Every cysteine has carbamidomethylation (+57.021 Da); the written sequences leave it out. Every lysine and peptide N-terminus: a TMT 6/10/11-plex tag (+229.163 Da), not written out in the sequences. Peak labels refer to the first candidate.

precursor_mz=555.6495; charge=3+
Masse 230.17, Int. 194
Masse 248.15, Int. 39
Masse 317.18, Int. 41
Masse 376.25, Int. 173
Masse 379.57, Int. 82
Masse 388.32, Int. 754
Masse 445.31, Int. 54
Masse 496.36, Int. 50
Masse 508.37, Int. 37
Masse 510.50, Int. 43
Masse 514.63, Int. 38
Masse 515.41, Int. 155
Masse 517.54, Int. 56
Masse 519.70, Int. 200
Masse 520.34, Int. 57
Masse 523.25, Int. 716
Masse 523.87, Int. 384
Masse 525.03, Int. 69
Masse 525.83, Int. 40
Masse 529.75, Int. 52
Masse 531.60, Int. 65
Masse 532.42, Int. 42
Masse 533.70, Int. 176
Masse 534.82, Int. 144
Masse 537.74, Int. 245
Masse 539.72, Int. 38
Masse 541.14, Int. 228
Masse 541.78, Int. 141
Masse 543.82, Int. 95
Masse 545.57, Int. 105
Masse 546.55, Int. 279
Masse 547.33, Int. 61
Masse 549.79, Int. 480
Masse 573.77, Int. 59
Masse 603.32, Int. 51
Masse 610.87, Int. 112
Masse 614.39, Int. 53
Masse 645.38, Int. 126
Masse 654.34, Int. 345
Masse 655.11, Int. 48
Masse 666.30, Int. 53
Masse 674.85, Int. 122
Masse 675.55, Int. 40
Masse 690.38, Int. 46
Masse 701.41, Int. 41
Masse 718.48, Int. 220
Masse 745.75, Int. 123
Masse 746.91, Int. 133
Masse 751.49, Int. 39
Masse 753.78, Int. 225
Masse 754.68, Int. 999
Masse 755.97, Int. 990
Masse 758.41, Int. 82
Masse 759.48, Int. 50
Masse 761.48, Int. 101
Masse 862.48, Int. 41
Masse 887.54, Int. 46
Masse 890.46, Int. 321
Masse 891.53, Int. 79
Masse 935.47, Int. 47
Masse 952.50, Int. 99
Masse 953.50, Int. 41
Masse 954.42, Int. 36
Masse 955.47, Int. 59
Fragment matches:
y1+: 376.25
y4+: 718.48
y5++: 388.32
y10++: 610.87
y11++: 674.85
b1+: 317.18
b2+: 445.31
b4+: 603.32
b5+: 690.38
b6+: 761.48
b7+: 890.46
b11++: 645.38
y2-NH3+: 515.41
y3-NH3+: 614.39
y4-NH3+: 701.41
y5-NH3+: 758.41
p-H2O+++: 549.79
y5-NH3+ 13C: 759.48
b7+ 13C: 891.53
Proposed peptides:
#1 SQGTSAEGSVRK (confidence 99%)
PTMs: only the fixed ones
Precursor error: +0.5 ppm
Matched intensity: 30%
Protein: Golgin subfamily A member 3 (GOLGA3, Q08378)
Residues: 107-118
Organism: Homo sapiens
Observed mass: 1663.927 Da

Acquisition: The sample originates from Homo sapiens. Recorded for this sample: fraction: 17. Protease used: trypsin. MS2 spectra: CID, acquired on Orbitrap Fusion Lumos. Fragments were measured at unit resolution, so match them within 0.5 m/z.